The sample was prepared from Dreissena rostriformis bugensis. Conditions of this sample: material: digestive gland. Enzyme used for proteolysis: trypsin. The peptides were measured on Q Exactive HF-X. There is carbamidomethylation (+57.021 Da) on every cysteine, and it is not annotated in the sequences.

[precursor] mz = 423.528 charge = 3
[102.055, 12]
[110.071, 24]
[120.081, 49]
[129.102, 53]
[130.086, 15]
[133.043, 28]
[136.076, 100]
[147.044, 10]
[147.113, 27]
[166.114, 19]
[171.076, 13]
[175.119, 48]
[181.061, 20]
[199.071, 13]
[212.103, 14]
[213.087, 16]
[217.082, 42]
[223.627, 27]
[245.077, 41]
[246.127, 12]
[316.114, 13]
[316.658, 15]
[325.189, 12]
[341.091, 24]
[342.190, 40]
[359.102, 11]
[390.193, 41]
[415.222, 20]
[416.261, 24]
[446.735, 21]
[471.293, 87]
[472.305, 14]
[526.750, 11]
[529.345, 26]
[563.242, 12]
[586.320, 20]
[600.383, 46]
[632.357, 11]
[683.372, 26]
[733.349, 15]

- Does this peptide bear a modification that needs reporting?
  No modifications to list.

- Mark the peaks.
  {"120.081": "imm(F)", "175.119": "y1", "217.082": "b2", "390.193": "y6^2+", "133.043": "imm(C(cam))", "223.627": "y3^2+", "446.735": "y7^2+", "166.114": "y2^2+", "316.658": "y5^2+", "199.071": "b2-H2O", "102.055": "a1", "359.102": "b3-H2O", "526.750": "y8^2+"}

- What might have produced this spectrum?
  ESCLFADDRR 0.99

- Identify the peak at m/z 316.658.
  Identity of m/z 316.658: y5^2+ - the last 5 residues (ADDRR), charge 2+.

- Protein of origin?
  Uncharacterized protein (DPMN_163179, A0A9D4ERL0, Dreissena polymorpha), residues 47 to 56.